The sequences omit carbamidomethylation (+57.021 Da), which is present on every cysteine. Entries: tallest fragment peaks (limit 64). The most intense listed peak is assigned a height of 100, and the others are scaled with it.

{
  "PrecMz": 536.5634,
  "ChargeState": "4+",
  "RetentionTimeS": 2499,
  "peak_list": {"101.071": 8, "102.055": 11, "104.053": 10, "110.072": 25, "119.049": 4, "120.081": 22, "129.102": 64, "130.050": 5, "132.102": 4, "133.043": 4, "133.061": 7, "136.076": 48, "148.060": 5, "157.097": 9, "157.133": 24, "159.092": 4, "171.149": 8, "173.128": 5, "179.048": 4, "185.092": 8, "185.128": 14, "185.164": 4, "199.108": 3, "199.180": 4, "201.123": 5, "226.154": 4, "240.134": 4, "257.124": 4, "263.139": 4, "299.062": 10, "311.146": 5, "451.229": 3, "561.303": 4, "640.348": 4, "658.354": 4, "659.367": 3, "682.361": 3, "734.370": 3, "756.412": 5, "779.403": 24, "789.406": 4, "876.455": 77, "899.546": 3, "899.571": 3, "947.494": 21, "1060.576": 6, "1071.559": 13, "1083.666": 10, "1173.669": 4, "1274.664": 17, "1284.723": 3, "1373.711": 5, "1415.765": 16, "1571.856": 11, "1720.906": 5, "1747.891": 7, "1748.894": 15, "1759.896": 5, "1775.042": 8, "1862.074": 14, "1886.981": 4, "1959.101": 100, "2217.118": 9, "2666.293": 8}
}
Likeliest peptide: LAPSTMKIKIIAPPERKYS, 99%
PTMs: none
Elemental formula: C98H167N25O26S
Mass error: +0.5 ppm
Measured neutral mass: 2142.224 Da
Residues the ladder does not order: L1-A2, T5-K9, E15-R16, K17-S19
Fragment annotation: imm E = 102.055 | imm M = 104.053 | imm Y = 136.076 | PS-CO internal = 157.097 | a2+ = 157.133 | PS internal = 185.092 | b2+ = 185.128 | y3++ = 199.108 | PSTMKI internal = 658.354 | y5+ = 682.361 | y6+ = 779.403 | y7+ = 876.455 | y8+ = 947.494 | y9+ = 1060.576 | b10+ = 1083.666 | y10+ = 1173.669 | y11-NH3+ = 1284.723 | y15+ = 1775.042 | y16+ = 1862.074 | y17+ = 1959.101

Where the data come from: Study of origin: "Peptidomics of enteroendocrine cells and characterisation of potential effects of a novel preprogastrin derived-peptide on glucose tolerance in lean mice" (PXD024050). The sample was taken from Mus musculus. Protease: none. Measured on Q Exactive.